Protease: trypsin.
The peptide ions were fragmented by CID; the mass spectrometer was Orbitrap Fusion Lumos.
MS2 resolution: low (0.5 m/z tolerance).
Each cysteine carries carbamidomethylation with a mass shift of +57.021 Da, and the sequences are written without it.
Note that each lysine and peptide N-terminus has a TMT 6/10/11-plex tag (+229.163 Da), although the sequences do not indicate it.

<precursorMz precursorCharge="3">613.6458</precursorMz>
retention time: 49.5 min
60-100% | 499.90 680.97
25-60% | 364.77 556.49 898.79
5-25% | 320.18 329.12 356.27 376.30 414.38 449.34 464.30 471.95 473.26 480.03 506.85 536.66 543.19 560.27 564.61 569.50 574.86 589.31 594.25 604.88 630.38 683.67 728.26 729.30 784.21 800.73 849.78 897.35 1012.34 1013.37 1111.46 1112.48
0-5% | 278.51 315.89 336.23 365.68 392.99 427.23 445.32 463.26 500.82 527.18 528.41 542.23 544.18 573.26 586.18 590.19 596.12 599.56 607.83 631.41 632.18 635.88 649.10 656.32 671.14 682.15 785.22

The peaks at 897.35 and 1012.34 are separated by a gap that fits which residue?
Peak-to-peak difference 114.99; matches aspartate (D), residue mass 115.03.

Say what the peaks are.
y1 (376.30) | y2 (543.19) | y3 (671.14) | y4 (728.26) | y4^2+ (364.77) | y5^2+ (414.38) | y6^2+ (471.95) | b3 (527.18) | b4 (656.32) | b5 (784.21) | b6 (897.35) | b6^2+ (449.34) | b7 (1012.34) | b7^2+ (506.85) | b8 (1111.46) | b8^2+ (556.49) | y2-H3PO4 (445.32) | y3-H3PO4 (573.26) | y4-H3PO4 (630.38) | y2 iso1 (544.18) | y4-H3PO4 iso1 (631.41) | b5 iso1 (785.22) | b7 iso1 (1013.37)

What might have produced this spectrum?
1) PAEEQLDVGQS[Phospho]K (confidence 99%)

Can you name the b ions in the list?
b3, b4, b5, b6, b7 and b8.

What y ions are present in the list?
y1, y2, y3, y4, y5 and y6.